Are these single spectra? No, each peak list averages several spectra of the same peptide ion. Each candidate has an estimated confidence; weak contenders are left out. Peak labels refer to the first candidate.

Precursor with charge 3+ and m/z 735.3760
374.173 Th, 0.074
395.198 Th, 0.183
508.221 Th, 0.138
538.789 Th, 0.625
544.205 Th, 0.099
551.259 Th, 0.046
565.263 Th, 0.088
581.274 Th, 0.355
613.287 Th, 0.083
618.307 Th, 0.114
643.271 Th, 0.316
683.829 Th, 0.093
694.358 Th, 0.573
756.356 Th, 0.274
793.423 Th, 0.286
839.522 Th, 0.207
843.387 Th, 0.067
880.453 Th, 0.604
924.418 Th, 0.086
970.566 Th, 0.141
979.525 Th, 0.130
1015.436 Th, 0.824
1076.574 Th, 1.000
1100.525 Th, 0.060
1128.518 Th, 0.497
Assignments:
  395.198 y3 +YGR
  581.274 y4 +W
  694.358 y5 +L
  793.423 y6 +V
  880.453 y7 +S
  979.525 y8 +V
  1076.574 y9 +P
  538.789 y9 2+
  544.205 b5
  643.271 b6 +V
  756.356 b7 +L
  843.387 b8 +S
  1015.436 b10 +GD
  508.221 b10 2+
  1128.518 b11 +I
  613.287 b12 2+ +P
  1100.525 a11
Best hit: YHDGAVLSGDIPVSVLWYGR (very high)
Formula: C102H150N26O29
Theoretical neutral mass: 2203.1062 Da
Explained intensity: 88%
Bond coverage: 12 of 19
Stretches of unproven order: Y1-A5, G9-D10, Y18-R20

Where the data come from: The specimen is from Zea mays. Tandem mass spectra were obtained by CID.